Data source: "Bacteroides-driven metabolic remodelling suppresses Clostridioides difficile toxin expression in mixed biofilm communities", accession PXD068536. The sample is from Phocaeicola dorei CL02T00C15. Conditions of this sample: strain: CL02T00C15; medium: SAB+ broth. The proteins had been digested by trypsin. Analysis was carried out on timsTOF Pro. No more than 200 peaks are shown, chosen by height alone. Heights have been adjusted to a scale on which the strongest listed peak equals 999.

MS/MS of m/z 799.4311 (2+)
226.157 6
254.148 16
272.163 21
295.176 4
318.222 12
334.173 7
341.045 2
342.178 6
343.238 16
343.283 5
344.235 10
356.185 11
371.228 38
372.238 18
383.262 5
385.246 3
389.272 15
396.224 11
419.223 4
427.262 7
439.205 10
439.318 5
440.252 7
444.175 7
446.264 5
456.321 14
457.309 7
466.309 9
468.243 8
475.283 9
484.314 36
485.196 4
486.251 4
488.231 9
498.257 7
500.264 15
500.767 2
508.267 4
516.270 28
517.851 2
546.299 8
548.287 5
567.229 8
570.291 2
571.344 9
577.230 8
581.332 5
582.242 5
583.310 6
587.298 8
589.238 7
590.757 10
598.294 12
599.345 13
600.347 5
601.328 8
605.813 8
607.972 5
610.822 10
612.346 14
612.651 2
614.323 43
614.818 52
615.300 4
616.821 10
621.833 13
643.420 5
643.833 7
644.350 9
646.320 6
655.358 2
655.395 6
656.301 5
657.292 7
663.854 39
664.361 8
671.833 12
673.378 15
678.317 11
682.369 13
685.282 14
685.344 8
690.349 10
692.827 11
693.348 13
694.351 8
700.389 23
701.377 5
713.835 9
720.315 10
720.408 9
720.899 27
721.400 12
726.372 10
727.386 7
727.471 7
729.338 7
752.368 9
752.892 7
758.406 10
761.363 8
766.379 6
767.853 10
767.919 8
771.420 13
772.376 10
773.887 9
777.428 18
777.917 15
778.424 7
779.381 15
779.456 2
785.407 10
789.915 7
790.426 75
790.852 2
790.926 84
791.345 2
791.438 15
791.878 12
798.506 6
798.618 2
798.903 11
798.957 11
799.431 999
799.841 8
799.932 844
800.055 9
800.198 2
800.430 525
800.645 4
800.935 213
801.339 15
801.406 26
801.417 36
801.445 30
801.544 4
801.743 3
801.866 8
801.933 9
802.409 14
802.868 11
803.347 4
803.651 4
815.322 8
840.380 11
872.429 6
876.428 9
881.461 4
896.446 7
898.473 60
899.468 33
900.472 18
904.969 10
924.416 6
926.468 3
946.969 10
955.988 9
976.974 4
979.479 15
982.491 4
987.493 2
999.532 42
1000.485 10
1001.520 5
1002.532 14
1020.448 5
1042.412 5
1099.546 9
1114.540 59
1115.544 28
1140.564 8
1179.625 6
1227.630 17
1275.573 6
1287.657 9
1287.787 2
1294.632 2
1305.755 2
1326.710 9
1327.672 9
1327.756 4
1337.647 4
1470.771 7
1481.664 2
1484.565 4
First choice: GTIVIDTPERPSGQK
Estimated confidence: 0.99
Mods: none; Molecular formula: C68H116N20O24; Calculated monoisotopic mass: 1596.8471 Da; Precursor error: +0.3 ppm; Explained intensity: 73%; Bonds covered: 11 of 14; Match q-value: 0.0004; Observed mass: 1596.848 Da; Residues the ladder does not order: G1-T2, S12-Q14
What each peak is:
799.431 → prec^2+
799.932 → prec^2+ M+1
800.430 → prec^2+ M+2
800.935 → prec^2+ M+3
790.926 → prec-17^2+
790.426 → prec-18^2+
898.473 → y8
1114.540 → y10
614.323 → y11^2+
999.532 → y9
663.854 → y12^2+
371.228 → b4
484.314 → b5
801.417 → y7
516.270 → y5
1115.544 → y10 M+1
700.389 → b7
272.163 → b3
1227.630 → y11
254.148 → b3-18
500.264 → y9^2+
456.321 → a5
682.369 → b7-18
599.345 → b6
726.372 → b14^2+
466.309 → b5-18
1326.710 → y12
571.344 → a6
720.408 → y13^2+
605.813 → y11-17^2+
664.361 → y12^2+ M+1
1179.625 → b11
581.332 → b6-18
600.347 → b6 M+1
419.223 → y4
881.461 → y8-17
982.491 → y9-17
926.468 → b9
500.767 → y9^2+ M+1
655.358 → y6-17